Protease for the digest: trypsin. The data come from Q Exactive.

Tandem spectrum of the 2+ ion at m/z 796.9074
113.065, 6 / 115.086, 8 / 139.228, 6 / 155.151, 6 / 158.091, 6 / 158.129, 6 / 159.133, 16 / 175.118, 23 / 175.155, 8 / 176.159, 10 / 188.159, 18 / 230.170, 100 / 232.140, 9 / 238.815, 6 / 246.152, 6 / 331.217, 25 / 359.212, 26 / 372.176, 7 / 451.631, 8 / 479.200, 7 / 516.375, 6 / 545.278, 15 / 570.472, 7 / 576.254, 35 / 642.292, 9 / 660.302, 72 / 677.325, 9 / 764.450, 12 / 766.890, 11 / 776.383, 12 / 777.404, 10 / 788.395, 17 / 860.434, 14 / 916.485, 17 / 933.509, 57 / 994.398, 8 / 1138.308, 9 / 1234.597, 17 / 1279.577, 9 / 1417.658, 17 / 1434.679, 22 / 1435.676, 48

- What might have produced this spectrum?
  [TMT6plex]-EGEDK[TMT6plex]PC[Carbamidomethyl]SGR
Probability correct: 0.99

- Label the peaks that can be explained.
  175.118 -> y1 +R | 232.140 -> y2 +G | 479.200 -> y4 +C[Carbamidomethyl]S | 576.254 -> y5 +P | 933.509 -> y6 +K[TMT6plex] | 1234.597 -> y9 +GED | 359.212 -> b1 +[TMT6plex]-E | 545.278 -> b3 +GE | 660.302 -> b4 +D | 158.091 -> y1-NH3 | 916.485 -> y6-NH3 | 642.292 -> b4-H2O | 331.217 -> a1 | 788.395 -> parent-NH3^2 | 230.170 -> whole tag